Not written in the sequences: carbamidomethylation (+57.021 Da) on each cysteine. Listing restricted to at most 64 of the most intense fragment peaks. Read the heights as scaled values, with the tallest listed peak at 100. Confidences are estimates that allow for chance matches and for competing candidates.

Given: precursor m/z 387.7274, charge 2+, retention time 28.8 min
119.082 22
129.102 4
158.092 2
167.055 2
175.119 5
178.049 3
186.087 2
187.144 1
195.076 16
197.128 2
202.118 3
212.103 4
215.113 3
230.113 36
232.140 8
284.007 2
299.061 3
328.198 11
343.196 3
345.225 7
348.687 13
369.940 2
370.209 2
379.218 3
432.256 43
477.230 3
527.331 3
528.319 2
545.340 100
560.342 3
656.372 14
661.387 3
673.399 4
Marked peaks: 175.12 -> y1 +R | 232.14 -> y2 +G | 345.23 -> y3 +L | 432.26 -> y4 +S | 545.34 -> y5 +L | 673.40 -> y6 +Q | 230.11 -> b2 +TQ | 343.20 -> b3 +L | 158.09 -> y1-NH3 | 215.11 -> y2-NH3 | 328.20 -> y3-NH3 | 527.33 -> y5-H2O | 528.32 -> y5-NH3 | 656.37 -> y6-NH3 | 212.10 -> b2-H2O | 202.12 -> a2
Top hit: TQLSLGR
Match probability: 99%
Mods: none; Formula: C32H59N11O11; Calculated monoisotopic mass: 773.4396 Da; Precursor mass error: +0.9 ppm; Intensity explained: 74%; Backbone bonds with an ion: 6 of 6; From protein: Ankyrin repeat and SOCS box protein 17 (ASB17, Q8WXJ9); Residues: 228-234; Residues the ladder does not order: none

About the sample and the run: Sample organism: Homo sapiens. Protein digestion was performed with trypsin. Ion dissociation was performed by HCD.